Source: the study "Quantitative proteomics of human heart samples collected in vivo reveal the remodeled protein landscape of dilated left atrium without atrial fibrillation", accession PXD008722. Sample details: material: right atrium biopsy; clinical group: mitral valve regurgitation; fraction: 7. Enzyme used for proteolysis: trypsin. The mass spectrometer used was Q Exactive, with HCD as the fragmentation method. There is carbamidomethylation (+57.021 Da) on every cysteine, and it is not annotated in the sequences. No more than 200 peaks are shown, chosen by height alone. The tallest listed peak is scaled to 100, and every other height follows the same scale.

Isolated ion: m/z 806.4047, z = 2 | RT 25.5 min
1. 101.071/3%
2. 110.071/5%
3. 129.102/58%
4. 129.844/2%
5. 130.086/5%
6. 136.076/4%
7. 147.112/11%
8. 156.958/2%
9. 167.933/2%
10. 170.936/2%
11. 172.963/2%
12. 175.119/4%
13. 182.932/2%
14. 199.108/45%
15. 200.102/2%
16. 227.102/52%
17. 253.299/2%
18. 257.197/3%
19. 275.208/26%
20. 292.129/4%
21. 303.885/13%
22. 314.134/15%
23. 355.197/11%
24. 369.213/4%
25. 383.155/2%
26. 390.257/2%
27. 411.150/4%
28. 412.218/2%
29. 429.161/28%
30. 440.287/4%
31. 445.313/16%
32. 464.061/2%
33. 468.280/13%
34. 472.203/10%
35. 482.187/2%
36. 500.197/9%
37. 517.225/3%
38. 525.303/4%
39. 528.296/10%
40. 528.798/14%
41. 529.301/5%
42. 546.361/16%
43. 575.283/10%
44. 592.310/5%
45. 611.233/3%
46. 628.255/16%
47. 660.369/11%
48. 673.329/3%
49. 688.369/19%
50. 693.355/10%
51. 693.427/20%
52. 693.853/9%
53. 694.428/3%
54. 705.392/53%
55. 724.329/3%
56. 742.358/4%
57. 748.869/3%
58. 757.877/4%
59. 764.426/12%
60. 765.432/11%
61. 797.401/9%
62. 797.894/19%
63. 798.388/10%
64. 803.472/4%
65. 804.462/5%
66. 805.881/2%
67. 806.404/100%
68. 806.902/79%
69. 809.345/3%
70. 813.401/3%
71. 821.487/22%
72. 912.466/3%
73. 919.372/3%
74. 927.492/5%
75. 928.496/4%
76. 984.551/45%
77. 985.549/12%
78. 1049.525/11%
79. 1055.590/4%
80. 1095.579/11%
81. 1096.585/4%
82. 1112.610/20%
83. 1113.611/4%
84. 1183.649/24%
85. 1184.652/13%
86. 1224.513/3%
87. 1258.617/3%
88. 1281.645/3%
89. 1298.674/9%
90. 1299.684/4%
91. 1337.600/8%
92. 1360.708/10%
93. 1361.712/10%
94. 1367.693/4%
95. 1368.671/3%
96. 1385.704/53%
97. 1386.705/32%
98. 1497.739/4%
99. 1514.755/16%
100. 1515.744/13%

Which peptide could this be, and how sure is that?
PESDAQYQFTGIKK (confidence 99%)

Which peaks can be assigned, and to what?
147.112 y1, 275.208 y2, 445.313 y4, 546.361 y5, 693.427 y6, 821.487 y7, 984.551 y8, 1112.610 y9, 1183.649 y10, 1298.674 y11, 1385.704 y12, 693.355 y12^2, 1514.755 y13, 757.877 y13^2, 227.102 b2, 314.134 b3, 429.161 b4, 500.197 b5, 628.255 b6, 919.372 b8, 1224.513 b11, 1337.600 b12, 129.102 y1-H2O, 130.086 y1-NH3, 257.197 y2-H2O, 803.472 y7-H2O, 804.462 y7-NH3, 1095.579 y9-NH3, 1281.645 y11-NH3, 1367.693 y12-H2O, 1368.671 y12-NH3, 748.869 y13-H2O^2, 411.150 b4-H2O, 482.187 b5-H2O, 611.233 b6-NH3, 199.108 a2, 472.203 a5, 797.401 parent-H2O^2, 797.894 parent-NH3^2, 806.404 parent^2, 200.102 int(AQ), 292.129 int(QY), 101.071 Imm-Q, 136.076 Imm-Y, 693.853 y12^2 13C, 694.428 y6 13C, 806.902 parent^2 13C, 985.549 y8 13C, 1096.585 y9-NH3 13C, 1113.611 y9 13C, 1184.652 y10 13C, 1299.684 y11 13C, 1386.705 y12 13C

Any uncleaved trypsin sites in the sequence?
Missed sites: 1, after K13.